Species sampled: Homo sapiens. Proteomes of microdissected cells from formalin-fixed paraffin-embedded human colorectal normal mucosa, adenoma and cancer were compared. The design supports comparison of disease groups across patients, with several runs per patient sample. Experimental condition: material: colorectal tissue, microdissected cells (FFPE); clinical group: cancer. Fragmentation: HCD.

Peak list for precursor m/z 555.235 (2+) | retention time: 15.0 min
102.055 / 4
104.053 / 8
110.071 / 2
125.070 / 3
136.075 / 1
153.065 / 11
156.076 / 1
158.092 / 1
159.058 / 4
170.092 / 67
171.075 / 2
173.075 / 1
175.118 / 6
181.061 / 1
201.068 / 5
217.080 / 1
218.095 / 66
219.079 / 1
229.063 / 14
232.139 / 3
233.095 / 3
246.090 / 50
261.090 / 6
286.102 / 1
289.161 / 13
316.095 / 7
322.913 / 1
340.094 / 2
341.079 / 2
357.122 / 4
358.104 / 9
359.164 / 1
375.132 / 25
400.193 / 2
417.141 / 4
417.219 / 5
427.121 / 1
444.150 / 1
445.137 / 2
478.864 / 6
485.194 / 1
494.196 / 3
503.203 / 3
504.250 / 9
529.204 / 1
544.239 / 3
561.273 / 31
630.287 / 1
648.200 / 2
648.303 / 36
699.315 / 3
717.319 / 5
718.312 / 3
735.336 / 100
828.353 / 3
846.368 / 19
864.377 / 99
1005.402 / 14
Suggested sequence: NMESSGSQGGR, probability 99%
Modified residues: none
Peak identities: imm. E at 102.06, imm. M at 104.05, y1-NH3 at 158.09, y1 at 175.12, int. ES at 217.08, a2 at 218.10, b2-NH3 at 229.06, y2 at 232.14, int. ME-CO at 233.10, b2 at 246.09, int. ME at 261.09, y3 at 289.16, b3-H2O at 357.12, b3-NH3 at 358.10, y8-H2O²⁺ at 359.16, b3 at 375.13, y4-NH3 at 400.19, y4 at 417.22, b4-H2O at 444.15, b4-NH3 at 445.14, y5 at 504.25, y6 at 561.27, y7 at 648.30, y8-H2O at 717.32, y8-NH3 at 718.31, y8 at 735.34, y9-H2O at 846.37, y9 at 864.38